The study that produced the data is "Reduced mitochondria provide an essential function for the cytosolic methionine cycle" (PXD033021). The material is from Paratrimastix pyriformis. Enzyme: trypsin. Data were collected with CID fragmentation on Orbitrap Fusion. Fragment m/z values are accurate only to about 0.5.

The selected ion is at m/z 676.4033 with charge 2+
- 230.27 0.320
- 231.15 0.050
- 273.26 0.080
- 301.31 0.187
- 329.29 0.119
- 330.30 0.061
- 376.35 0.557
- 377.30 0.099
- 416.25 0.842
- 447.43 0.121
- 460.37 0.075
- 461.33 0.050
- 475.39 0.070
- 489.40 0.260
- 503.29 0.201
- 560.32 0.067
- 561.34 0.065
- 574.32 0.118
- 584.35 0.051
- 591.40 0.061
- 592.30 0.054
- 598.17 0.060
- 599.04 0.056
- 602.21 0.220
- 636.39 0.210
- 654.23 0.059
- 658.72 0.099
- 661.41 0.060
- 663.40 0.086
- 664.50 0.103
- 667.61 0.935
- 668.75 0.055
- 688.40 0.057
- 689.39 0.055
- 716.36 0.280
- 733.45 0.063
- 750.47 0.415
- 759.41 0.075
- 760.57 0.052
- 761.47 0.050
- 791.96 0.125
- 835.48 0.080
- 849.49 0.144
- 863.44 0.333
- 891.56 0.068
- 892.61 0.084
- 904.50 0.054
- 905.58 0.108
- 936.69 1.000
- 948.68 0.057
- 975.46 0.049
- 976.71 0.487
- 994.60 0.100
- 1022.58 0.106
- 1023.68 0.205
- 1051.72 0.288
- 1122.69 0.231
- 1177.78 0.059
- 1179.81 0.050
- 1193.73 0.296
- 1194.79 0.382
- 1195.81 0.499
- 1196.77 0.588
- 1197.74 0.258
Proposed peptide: (+229.16)-ADSVNFLK(+229.16) [secure, 99%]
Elemental formula: C56[13C]8H104N12[15N]2O17 | Calculated monoisotopic mass: 1350.7913 Da | Mass error: +0.6 ppm | Matched intensity: 57% | Source protein: DENN (AEX-3) domain (PAPYR_1368, A0ABQ8UUY3) | Residues: 889-896 | Taxon: Paratrimastix pyriformis | Observed mass: 1350.792 Da
Explained peaks: 936.69 (y6) | 667.61 (parent-18(2+)) | 416.25 (b2) | 376.35 (y1) | 976.71 (b7) | 750.47 (y4) | 863.44 (b6) | 1051.72 (y7) | 716.36 (b5) | 489.40 (y2) | 602.21 (b4) | 636.39 (y3) | 503.29 (b3) | 301.31 (b1) | 849.49 (y5) | 574.32 (a4) | 377.30 (y1 13C) | 835.48 (a6) | 273.26 (a1) | 475.39 (a3) | 733.45 (y4-17) | 688.40 (a5) | 584.35 (b4-18)